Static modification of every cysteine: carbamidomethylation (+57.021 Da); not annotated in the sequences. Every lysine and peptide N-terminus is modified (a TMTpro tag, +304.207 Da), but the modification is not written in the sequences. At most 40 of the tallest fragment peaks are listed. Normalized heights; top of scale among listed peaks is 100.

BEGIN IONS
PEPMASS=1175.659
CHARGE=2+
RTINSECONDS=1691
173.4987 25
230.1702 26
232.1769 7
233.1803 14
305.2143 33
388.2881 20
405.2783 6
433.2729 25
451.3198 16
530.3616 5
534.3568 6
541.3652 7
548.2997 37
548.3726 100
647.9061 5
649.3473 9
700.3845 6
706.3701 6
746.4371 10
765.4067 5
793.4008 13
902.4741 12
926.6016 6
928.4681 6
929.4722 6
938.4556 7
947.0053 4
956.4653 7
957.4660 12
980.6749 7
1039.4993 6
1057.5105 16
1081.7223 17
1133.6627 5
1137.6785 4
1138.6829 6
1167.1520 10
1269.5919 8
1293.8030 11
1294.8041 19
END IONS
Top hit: QDTGSYTPDTKPK
How sure: 99%
Elemental formula: C85[13C]21H171N19[15N]6O33 | Calculated monoisotopic mass: 2349.2998 Da | Intensity explained: 68% | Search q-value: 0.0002 | Source protein: Modulator of VRAC current 1 (Mlc1, D4ABB2) | Position in protein: 53-65 | Taxon: Rattus norvegicus | Order not fixed by the main ion series: P8-D9
Ions assigned: 451.3198 y1 +K, 548.3726 y2 +P, 980.6749 y3 +K, 1081.7223 y4 +T, 1293.8030 y6 +PD, 433.2729 b1 +Q, 548.2997 b2 +D, 649.3473 b3 +T, 706.3701 b4 +G, 793.4008 b5 +S, 956.4653 b6 +Y, 1057.5105 b7 +T, 1269.5919 b9 +PD, 530.3616 y2-H2O, 938.4556 b6-H2O, 1039.4993 b7-H2O, 405.2783 a1, 765.4067 a5, 928.4681 a6, 1167.1520 precursor-NH3^2+, 534.3568 int TK, 746.4371 int PDTK, 305.2143 whole tag, 929.4722 a6 isotope

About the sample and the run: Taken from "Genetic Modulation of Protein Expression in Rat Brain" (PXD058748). The biological source of the sample is Rattus norvegicus. The sample: material: whole brain. The proteins had been digested by trypsin. Instrument = Orbitrap Fusion; fragmentation = HCD.